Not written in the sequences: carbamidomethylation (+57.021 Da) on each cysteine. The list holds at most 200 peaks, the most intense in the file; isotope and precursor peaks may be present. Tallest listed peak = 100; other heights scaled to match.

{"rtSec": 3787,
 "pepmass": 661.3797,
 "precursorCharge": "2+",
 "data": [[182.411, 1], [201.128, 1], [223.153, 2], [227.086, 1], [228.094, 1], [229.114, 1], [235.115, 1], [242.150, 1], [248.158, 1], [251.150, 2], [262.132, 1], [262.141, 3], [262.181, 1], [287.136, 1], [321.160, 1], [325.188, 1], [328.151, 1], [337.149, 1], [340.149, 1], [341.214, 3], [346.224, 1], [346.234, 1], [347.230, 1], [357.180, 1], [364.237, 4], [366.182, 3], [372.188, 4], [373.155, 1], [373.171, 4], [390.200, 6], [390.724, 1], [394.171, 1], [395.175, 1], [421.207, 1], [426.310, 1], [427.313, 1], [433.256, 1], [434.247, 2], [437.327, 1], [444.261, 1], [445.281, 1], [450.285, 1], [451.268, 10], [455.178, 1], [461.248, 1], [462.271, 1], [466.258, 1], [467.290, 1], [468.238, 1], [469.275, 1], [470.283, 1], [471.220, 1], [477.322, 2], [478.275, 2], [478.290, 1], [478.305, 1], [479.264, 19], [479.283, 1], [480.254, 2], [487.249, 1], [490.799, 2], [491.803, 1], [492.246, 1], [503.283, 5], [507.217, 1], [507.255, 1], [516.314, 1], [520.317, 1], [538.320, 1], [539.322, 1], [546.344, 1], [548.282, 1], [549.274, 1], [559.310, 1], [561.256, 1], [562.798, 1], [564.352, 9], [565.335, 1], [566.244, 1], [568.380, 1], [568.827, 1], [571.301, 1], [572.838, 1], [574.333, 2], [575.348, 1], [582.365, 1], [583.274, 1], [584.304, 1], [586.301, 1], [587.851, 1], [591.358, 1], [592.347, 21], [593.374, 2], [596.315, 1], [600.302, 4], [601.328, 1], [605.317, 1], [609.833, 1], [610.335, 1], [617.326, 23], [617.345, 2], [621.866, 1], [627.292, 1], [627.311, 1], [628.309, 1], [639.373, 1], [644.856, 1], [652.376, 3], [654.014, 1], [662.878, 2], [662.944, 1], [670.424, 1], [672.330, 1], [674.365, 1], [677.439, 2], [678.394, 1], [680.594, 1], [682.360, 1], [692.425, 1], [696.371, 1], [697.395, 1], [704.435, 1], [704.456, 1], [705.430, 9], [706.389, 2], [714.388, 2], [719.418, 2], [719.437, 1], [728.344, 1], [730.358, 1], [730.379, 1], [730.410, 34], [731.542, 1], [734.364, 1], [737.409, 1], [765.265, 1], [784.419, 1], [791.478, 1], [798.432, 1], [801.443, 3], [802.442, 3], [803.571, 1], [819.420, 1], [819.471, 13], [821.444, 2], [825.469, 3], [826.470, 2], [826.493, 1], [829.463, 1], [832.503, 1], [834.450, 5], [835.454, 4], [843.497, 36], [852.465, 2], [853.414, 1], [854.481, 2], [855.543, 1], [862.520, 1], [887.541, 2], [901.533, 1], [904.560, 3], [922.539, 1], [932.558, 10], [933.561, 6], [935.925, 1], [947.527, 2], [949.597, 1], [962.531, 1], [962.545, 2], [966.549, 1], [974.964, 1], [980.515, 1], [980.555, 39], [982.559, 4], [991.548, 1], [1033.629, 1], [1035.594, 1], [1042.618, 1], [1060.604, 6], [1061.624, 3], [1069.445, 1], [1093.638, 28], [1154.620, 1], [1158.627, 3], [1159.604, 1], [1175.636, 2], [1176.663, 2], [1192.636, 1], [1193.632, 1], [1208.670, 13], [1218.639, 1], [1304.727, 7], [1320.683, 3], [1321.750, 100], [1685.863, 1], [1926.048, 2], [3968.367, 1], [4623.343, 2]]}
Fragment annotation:
mz,ion
242.15,internal IQ
251.15,internal LH
262.14,y2
357.18,internal IQD
364.24,internal LHL
372.19,y3-H2O
373.17,y3-NH3
390.20,y3
451.27,a4
461.25,b4-H2O
469.28,internal LNIQ
471.22,internal NIQD
477.32,internal LHLL
478.28,internal HLLN
479.26,b4
503.28,y4
538.32,y9-H2O^2
564.35,a5
574.33,b5-H2O
592.35,b5
600.30,y5-NH3
617.33,y5
652.38,prec-H2O^2
677.44,a6
705.43,b6
730.41,y6
791.48,a7
819.47,b7
843.50,y7
904.56,a8
932.56,b8
933.56,b8 isotope
962.55,y8-H2O
980.56,y8
1042.62,b9-H2O
1093.64,y9
1158.63,b10-NH3
1175.64,b10
1208.67,y10
1321.75,prec
Proposed peptide: LDLHLLNIQDK
How sure: 0.99
Mods: none
Molecular formula: C59H100N16O18
Calculated monoisotopic mass: 1320.7402 Da
Cleavages seen: 10 of 10
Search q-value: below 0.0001
Observed mass: 1320.745 Da
Residues the ladder does not order: none

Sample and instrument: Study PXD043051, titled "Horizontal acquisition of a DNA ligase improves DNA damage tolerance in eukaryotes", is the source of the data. The material is from Adineta vaga. Conditions of this sample: material: whole animal soluble protein extract. The digest was prepared with trypsin. The instrument was timsTOF Pro.